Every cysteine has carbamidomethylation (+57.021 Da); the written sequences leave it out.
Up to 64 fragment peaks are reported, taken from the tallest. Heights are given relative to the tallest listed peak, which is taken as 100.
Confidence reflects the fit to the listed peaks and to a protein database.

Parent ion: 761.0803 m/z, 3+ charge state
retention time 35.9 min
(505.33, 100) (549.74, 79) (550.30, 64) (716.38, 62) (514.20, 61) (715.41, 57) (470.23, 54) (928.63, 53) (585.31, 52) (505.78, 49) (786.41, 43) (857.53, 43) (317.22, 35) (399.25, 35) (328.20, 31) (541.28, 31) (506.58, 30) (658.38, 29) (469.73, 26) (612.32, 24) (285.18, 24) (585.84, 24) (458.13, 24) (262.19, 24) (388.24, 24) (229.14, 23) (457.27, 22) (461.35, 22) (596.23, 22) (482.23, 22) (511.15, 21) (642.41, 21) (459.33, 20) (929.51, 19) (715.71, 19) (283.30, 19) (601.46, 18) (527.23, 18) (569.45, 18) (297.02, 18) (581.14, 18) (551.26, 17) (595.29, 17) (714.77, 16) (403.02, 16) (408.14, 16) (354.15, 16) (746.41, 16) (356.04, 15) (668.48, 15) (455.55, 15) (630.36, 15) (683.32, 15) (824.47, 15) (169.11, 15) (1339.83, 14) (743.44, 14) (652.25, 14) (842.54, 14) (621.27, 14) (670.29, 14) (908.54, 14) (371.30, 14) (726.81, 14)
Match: AGGAAATAAAAATAAAALAAAGGAAAAAVK (90%)
Modifications: none
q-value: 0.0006
Measured neutral mass: 2280.219 Da
Stretches of unproven order: A1-A5, T7-A9, A10-A15, A28-K30
Fragment annotation:
317.22 y3
388.24 y4
459.33 y5
601.46 y7
658.38 y8
715.41 y9
786.41 y10
857.53 y11
928.63 y12
328.20 b5
399.25 b6
642.41 b9
549.74 b15++
585.31 b16++
621.27 b17++
482.23 b7-H2O
668.48 b18-H2O++
229.14 y2-NH3 or a4
371.30 y4-NH3 or a6
929.51 y12 isotope

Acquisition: The sample comes from Chlamydomonas reinhardtii. Conditions of this sample: material: cells; genotype: expressing Venus-3xFLAG-tagged chloroplast protein; treatment: anti-FLAG affinity purification; medium: TP medium, air bubbling, 150 umol photons m-2 s-1 light; extract: FLAG pull-down eluate, in-gel tryptic digest. Enzyme used for proteolysis: trypsin. Instrument: Orbitrap Fusion Lumos. MS2 resolution: low (0.5 m/z tolerance).